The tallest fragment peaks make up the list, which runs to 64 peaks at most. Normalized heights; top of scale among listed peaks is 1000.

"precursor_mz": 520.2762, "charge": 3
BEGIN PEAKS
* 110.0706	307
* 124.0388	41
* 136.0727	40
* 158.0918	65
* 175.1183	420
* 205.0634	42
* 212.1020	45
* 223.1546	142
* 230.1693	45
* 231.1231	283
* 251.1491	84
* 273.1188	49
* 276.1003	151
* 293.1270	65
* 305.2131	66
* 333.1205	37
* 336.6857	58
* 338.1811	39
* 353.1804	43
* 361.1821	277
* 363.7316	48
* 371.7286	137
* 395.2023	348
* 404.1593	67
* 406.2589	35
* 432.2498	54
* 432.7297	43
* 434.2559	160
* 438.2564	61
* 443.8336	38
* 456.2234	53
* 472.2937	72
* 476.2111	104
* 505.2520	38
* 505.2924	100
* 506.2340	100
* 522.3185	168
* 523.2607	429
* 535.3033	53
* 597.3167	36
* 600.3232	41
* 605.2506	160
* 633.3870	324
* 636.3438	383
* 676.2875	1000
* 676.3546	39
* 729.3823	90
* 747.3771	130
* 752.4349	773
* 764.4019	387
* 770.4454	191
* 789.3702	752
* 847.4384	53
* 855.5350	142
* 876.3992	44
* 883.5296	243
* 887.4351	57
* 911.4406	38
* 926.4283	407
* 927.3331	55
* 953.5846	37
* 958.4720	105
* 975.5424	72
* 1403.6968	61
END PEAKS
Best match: EAK[+304.2071]HIAEDADR 0.99
PTMs: a TMTpro tag on K3 | Molecular formula: C59[13C]7H108N18[15N]2O23 | Theoretical neutral mass: 1557.8072 Da | Precursor error: -0.3 ppm | Explained intensity: 55% | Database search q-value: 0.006 | Neutral mass: 1557.807 Da | Stretches of unproven order: E1-K3, A9-D10
Fragment ions: 175.1183 [y_1]; 361.1821 [y_3]; 476.2111 [y_4]; 605.2506 [y_5]; 676.2875 [y_6]; 789.3702 [y_7]; 926.4283 [y_8]; 633.3870 [b_3]; 770.4454 [b_4]; 883.5296 [b_5]; 158.0918 [y_1-NH3]; 273.1188 [y_2-NH3]; 752.4349 [b_4-H2O]; 855.5350 [a_5]; 223.1546 [internal HI-CO]; 251.1491 [internal HI]; 110.0706 [Imm-H]; 305.2131 [intact tag]

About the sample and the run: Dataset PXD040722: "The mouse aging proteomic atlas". The specimen is from Mus musculus. Conditions of this sample: strain: C57BL/6J; genotype: wild type; mixed in run: ages 6, 15, 24 and 30 months. The digesting enzyme was trypsin. For these measurements the instrument was Orbitrap Fusion Lumos.